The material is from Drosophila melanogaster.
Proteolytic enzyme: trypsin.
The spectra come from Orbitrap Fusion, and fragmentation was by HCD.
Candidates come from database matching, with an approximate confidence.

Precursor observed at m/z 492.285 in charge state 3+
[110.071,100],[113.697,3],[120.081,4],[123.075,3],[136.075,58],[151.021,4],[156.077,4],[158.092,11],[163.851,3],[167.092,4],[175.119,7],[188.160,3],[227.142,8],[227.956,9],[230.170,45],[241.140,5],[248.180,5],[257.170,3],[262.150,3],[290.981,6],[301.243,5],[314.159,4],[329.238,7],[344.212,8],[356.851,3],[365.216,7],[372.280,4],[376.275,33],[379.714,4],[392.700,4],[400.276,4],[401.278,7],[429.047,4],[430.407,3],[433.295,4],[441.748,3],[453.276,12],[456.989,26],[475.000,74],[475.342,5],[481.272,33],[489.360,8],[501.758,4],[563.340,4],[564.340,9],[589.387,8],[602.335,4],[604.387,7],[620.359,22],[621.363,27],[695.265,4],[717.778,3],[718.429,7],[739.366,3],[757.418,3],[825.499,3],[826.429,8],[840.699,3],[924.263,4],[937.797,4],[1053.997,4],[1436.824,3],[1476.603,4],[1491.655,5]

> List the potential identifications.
{"[TMT6plex]-VAYGHENVK[TMT6plex]": "very strong, 99%"}

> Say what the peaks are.
376.275 -> y1, 475.342 -> y2, 589.387 -> y3, 718.429 -> y4, 329.238 -> b1, 400.276 -> b2, 563.340 -> b3, 620.359 -> b4, 757.418 -> b5, 301.243 -> a1, 372.280 -> a2, 110.071 -> immonium H, 136.075 -> immonium Y, 230.170 -> cleaved tag

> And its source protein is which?
Voltage-dependent anion-selective channel (porin, Q94920), residues 115 to 123.